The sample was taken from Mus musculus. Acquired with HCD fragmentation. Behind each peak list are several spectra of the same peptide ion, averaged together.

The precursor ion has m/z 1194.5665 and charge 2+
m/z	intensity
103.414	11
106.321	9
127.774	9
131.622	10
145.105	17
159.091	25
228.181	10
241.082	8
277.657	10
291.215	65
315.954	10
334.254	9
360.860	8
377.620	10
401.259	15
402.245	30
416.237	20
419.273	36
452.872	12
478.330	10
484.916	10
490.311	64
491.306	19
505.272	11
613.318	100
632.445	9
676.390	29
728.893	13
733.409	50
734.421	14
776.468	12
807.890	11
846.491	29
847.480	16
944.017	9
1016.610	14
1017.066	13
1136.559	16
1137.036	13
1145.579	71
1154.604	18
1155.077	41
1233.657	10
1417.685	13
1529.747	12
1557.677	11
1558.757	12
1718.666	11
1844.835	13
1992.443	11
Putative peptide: (itraq4)-DRQS(ph)PSTC(cam)SEGLLGWAQK(itraq4)
Conf.: highly likely, 85%
Other contenders: (itraq4)-DRQSPS(ph)TC(cam)SEGLLGWAQK(itraq4) - less likely, 5%
Same sequence; the site is what is uncertain.
Calculated monoisotopic mass: 2387.1184 Da; Intensity explained: 60%; From protein: 182 kDa tankyrase-1-binding protein (Tnks1bp1, P58871); Organism: Mus musculus
Interpreted peaks for the leading candidate: b4-H3PO4 = 613.318 | parent-H3PO4++ = 1145.579 | y1 = 291.215 | y3 = 490.311 | y5 = 733.409 | y2 = 419.273 | y2-NH3 = 402.245 | y4 = 676.390 | y6 = 846.491 | imm W = 159.091 | b2 = 416.237 | y6 isotope = 847.480 | y2-H2O = 401.259 | y8 = 1016.610 | y5 isotope = 734.421 | y15 = 1844.835 | b14-H3PO4++ = 807.890